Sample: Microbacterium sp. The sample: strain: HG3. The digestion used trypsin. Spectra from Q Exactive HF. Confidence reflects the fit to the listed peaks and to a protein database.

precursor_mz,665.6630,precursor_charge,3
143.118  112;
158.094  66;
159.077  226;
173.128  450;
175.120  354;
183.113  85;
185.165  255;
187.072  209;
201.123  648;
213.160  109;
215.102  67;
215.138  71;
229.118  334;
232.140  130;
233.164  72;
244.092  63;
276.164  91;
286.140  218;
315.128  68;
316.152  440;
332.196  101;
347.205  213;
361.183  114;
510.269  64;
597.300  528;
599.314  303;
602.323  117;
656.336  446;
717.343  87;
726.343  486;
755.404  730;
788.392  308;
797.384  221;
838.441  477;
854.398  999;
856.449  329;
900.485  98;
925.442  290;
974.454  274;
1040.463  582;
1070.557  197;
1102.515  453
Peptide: RVDLDGVTVDAGAESYATR (firm)
Monoisotopic mass: 1993.9705 Da; Precursor error: -1.7 ppm; Intensity explained: 80%; Backbone bonds with an ion: 14 of 18; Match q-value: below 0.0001; Measured neutral mass: 1993.967 Da; Residues the ladder does not order: R1-D5
Ion assignments: 854.398 is y8; 755.404 is b7; 201.123 is int VT; 1040.463 is y10; 597.300 is y5; 726.343 is y6; 838.441 is b8-H2O; 173.128 is int VT-CO; 656.336 is b6; 316.152 is int TVD; 175.120 is y1; 229.118 is int DL; 856.449 is b8; 599.314 is b5; 925.442 is y9; 159.077 is int DA-CO; 797.384 is y7; 286.140 is int LDG; 347.205 is y3; 187.072 is int DA; 1070.557 is b10; 276.164 is y2; 183.113 is int VT-H2O; 315.128 is int DAGA; 215.102 is int VD; 158.094 is y1-NH3; 510.269 is y4; 244.092 is int DAG